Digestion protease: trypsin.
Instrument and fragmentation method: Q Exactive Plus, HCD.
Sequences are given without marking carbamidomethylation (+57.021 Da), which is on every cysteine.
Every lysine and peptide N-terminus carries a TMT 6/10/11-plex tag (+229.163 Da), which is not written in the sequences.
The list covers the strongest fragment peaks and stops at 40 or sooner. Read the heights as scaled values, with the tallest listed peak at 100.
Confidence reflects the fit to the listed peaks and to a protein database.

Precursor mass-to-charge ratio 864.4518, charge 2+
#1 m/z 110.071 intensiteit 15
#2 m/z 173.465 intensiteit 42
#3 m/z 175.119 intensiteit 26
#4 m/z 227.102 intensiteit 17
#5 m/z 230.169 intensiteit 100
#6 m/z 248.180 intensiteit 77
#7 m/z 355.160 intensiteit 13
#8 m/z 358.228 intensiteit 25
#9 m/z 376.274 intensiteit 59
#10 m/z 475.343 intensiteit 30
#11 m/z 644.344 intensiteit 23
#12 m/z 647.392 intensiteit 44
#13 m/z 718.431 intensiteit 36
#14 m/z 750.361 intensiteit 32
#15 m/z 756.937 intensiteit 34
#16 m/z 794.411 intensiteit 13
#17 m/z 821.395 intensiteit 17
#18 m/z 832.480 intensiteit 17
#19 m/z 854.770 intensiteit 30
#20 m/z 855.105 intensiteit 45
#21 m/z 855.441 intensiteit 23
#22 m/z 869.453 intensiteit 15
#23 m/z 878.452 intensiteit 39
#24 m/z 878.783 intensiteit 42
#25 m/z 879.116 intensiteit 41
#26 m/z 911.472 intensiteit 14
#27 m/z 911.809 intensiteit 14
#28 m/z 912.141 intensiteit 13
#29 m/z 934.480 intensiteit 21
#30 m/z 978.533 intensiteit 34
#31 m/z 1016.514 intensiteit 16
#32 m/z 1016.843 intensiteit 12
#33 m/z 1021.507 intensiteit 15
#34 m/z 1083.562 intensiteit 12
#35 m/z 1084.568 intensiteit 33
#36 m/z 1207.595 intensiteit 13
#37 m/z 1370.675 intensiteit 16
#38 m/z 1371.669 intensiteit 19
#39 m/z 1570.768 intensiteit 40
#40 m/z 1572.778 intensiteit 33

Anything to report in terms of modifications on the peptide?
No modification to report.

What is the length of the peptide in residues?
A total of 13 residues.

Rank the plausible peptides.
1. QYNDAISFANTVR [high, 99%]

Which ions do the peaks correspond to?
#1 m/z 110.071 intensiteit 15 none
#2 m/z 173.465 intensiteit 42 none
#3 m/z 175.119 intensiteit 26 y1
#4 m/z 227.102 intensiteit 17 none
#5 m/z 230.169 intensiteit 100 tag ion
#6 m/z 248.180 intensiteit 77 none
#7 m/z 355.160 intensiteit 13 none
#8 m/z 358.228 intensiteit 25 b1
#9 m/z 376.274 intensiteit 59 none
#10 m/z 475.343 intensiteit 30 none
#11 m/z 644.344 intensiteit 23 none
#12 m/z 647.392 intensiteit 44 none
#13 m/z 718.431 intensiteit 36 none
#14 m/z 750.361 intensiteit 32 b4
#15 m/z 756.937 intensiteit 34 none
#16 m/z 794.411 intensiteit 13 y7
#17 m/z 821.395 intensiteit 17 b5
#18 m/z 832.480 intensiteit 17 none
#19 m/z 854.770 intensiteit 30 none
#20 m/z 855.105 intensiteit 45 none
#21 m/z 855.441 intensiteit 23 precursor-H2O(2+)
#22 m/z 869.453 intensiteit 15 none
#23 m/z 878.452 intensiteit 39 none
#24 m/z 878.783 intensiteit 42 none
#25 m/z 879.116 intensiteit 41 none
#26 m/z 911.472 intensiteit 14 none
#27 m/z 911.809 intensiteit 14 none
#28 m/z 912.141 intensiteit 13 none
#29 m/z 934.480 intensiteit 21 b6
#30 m/z 978.533 intensiteit 34 y9
#31 m/z 1016.514 intensiteit 16 none
#32 m/z 1016.843 intensiteit 12 none
#33 m/z 1021.507 intensiteit 15 b7
#34 m/z 1083.562 intensiteit 12 none
#35 m/z 1084.568 intensiteit 33 none
#36 m/z 1207.595 intensiteit 13 y11
#37 m/z 1370.675 intensiteit 16 y12
#38 m/z 1371.669 intensiteit 19 y12 13C
#39 m/z 1570.768 intensiteit 40 none
#40 m/z 1572.778 intensiteit 33 none